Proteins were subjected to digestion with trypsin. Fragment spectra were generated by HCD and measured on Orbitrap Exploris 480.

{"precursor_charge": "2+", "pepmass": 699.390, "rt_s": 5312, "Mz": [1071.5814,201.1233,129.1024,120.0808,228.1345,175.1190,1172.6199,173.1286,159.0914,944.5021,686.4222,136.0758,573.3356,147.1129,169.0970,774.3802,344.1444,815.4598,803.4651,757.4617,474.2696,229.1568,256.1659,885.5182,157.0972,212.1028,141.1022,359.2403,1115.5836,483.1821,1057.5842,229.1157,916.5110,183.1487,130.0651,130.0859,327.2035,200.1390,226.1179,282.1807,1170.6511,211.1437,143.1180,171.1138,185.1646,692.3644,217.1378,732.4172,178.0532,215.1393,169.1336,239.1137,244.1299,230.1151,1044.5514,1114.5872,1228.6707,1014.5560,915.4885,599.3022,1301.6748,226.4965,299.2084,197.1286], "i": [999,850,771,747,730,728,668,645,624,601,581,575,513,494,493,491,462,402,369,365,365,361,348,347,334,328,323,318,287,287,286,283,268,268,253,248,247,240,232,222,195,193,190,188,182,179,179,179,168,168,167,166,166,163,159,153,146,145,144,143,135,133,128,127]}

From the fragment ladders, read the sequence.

The uncharged mass of the precursor at m/z 699.390 (2+) is 1396.765 Da.

y ladder, starting at 19.018 for water plus a proton, read from the C-terminus:
y1 175.1190: +156.1012 = R
y3 359.2403: +184.1213 = a gap consistent with A + L/I
y4 474.2696: +115.0293 = D
y5 573.3356: +99.0660 = V
y6 686.4222: +113.0866 = L/I
y7 757.4617: +71.0395 = A
y8 885.5182: +128.0565 = Q
y9 1014.5560: +129.0378 = E
y10 1071.5814: +57.0254 = G
y11 1170.6511: +99.0697 = V
Last y ion to MH+: 227.12 = a gap consistent with A + R, or L/I + N, or Q + V

Series: b; read from: N-terminus; start: a proton (1.007):
b ion 228.1345: +227.1272 = a gap consistent with A + R, or L/I + N, or Q + V
b ion 327.2035: +99.0690 = V

Partial sequence: (227.1272 Da)VGEQALVD(184.1213 Da)R. Mass does not tell L from I, so L stands for either.

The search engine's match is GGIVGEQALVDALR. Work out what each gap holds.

Gap 227.1272 -> GGI (227.127)
Gap 184.1213 -> AL (184.121)
Calculated mass 1396.767 Da; observed 1396.765 Da.

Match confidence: very strong, 99%
Interpreted peaks:
y1 175.1190
y3 359.2403
y4 474.2696
y5 573.3356
y6 686.4222
y7 757.4617
y8 885.5182
y9 1014.5560
y10 1071.5814
y11 1170.6511
b3 228.1345
b4 327.2035
a3 200.1390
a4 299.2084